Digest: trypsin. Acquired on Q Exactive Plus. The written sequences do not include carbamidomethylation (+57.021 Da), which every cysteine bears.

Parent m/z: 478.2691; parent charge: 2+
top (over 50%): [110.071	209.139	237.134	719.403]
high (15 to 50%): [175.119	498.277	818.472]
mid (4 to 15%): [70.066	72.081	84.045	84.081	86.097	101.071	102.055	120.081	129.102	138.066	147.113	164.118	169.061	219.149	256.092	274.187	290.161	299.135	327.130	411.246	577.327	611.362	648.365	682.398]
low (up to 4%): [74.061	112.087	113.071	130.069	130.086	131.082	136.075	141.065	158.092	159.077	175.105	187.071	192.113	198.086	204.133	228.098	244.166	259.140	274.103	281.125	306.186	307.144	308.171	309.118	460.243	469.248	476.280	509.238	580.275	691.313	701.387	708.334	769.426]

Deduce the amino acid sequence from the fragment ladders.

With a charge of 2+, the precursor at m/z 478.2691 amounts to 954.524 Da as a neutral molecule.

y-ion ladder, read starting at the C-terminus, from H2O plus a proton (19.018):
y1 175.119: +156.101 = R
y? 476.280: +301.161 = a gap of unknown composition
y? 577.327: +101.047 = T
y? 648.365: +71.038 = A
y? 719.403: +71.038 = A
y? 818.472: +99.069 = V
Final y -> MH+: 137.06 = H

Series: b; read from: N-terminus; start: a proton (1.007):
b2 237.134: +236.127 = a gap (could be H + V, in either order)
b3 308.171: +71.037 = A

Combined: HVAAT[gap 301.161]R. These steps give only the mass of each gap.

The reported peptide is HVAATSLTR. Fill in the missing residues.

Gap 301.161 -> SLT (301.164)
Peptide mass: 954.525 Da (calculated).

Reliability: near certain, 99%
Matched peaks: 72.081 [V immonium], 74.061 [T immonium], 86.097 [L/I immonium], 110.071 [H immonium], 112.087 [R-NH3 immonium], 158.092 [y1-NH3], 175.119 [y1], 209.139 [a2], 237.134 [b2], 259.140 [y2-NH3], 290.161 [b3-H2O], 308.171 [b3], 476.280 [y4], 577.327 [y5], 648.365 [y6], 701.387 [y7-H2O], 719.403 [y7], 818.472 [y8]